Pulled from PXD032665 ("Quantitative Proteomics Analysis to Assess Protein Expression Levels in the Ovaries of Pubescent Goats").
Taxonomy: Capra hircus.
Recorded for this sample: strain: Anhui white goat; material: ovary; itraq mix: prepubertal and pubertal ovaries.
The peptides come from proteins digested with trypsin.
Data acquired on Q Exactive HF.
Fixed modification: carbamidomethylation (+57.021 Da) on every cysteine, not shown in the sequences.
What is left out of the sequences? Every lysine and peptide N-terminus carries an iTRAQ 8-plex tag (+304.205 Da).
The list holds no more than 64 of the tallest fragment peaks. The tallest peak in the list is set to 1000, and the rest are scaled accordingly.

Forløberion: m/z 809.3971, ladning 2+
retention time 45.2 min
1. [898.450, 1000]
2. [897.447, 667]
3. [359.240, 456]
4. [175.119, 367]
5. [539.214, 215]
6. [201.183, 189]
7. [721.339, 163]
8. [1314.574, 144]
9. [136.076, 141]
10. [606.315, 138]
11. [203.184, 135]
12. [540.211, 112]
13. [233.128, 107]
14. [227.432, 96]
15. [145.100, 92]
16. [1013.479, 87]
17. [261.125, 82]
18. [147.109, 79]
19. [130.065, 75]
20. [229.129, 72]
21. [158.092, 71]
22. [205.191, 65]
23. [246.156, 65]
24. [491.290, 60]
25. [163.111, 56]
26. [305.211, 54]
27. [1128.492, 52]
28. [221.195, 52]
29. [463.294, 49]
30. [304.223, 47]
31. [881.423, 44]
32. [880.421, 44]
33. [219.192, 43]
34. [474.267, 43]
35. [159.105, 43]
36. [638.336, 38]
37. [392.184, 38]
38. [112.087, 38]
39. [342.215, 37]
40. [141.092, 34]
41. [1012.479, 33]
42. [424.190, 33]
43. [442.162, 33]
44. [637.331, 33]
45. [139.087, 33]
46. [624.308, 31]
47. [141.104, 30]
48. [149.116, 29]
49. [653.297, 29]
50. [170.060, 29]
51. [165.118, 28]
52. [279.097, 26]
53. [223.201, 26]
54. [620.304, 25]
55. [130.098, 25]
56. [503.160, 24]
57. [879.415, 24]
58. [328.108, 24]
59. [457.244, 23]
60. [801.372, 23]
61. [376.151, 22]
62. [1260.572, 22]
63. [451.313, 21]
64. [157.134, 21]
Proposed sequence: WDDPYYDIAR
Reliability: very strong, 99%
Alternative assignments: none in contention
Modified residues: only the fixed ones
Elemental formula: C68[13C]7H104N17[15N]O22
Monoisotopic mass: 1616.7778 Da
Precursor error: +1.2 ppm
Bond coverage: 8 of 9
Peak identities:
y7 897.447
y3 359.240
y1 175.119
int(DPYY) 539.214
b3 721.339
Imm-Y 136.076
b2 606.315
int(PY-28) 233.128
int(PY) 261.125
y2-17 229.129
y1-17 158.092
y2 246.156
b1 491.290
intact tag 305.211
a1 463.294
y7-17 13C 881.423
y7-17 880.421
y4 474.267
y6-17^2+ 392.184
Imm-R-17 112.087
y3-17 342.215
y8 1012.479
int(YYD) 442.162
y5 637.331
int(YD) 279.097
y5-17 620.304
y4-17 457.244
int(DPY) 376.151